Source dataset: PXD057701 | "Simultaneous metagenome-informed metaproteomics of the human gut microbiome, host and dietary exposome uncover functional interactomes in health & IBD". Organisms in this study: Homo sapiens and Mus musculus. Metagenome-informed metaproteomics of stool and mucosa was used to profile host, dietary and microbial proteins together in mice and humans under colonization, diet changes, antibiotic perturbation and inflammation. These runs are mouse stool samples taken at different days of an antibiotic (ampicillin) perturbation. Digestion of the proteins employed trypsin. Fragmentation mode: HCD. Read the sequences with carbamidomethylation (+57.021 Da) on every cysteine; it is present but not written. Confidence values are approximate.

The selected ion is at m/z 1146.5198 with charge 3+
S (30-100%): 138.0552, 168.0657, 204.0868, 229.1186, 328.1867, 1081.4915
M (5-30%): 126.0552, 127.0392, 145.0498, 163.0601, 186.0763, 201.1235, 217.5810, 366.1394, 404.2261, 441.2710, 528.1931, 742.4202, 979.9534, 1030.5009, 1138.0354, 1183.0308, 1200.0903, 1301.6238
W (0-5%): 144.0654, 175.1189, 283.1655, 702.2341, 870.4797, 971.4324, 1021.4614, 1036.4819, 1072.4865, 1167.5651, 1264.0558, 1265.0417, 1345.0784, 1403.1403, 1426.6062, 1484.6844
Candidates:
#1 DLVIPGWN[Glycan:HexNAc2Hex3Fuc1]SSYHCQPQITQR (90%)
Formula: C145H225N33O61S; Precursor mass error: +4.0 ppm; Explained intensity: 75%; Protein match: Scavenger receptor cysteine-rich domain-containing protein DMBT1 (Dmbt1, Q60997); Position in protein: 1775-1794; Observed mass: 3436.538 Da; Residues the ladder does not order: D1-L2, P5-Y11, P15-I17, T18-Q19
What each peak is: oxonium HexNAc fragment (138.0552); oxonium HexNAc fragment (144.0654); oxonium HexNAc-2H2O (168.0657); y1 (175.1189); oxonium HexNAc-H2O (186.0763); a2 (201.1235); oxonium HexNAc (204.0868); b2 (229.1186); b3 (328.1867); oxonium HexHexNAc (366.1394); y3 (404.2261); b4 (441.2710); oxonium Hex2HexNAc (528.1931); y6 (742.4202); y7 (870.4797); y16-NH3++ (971.4324); y16++ (979.9534); y8 (1030.5009); y9 (1167.5651); Y0++ (1200.0903); Y1++ (1301.6238)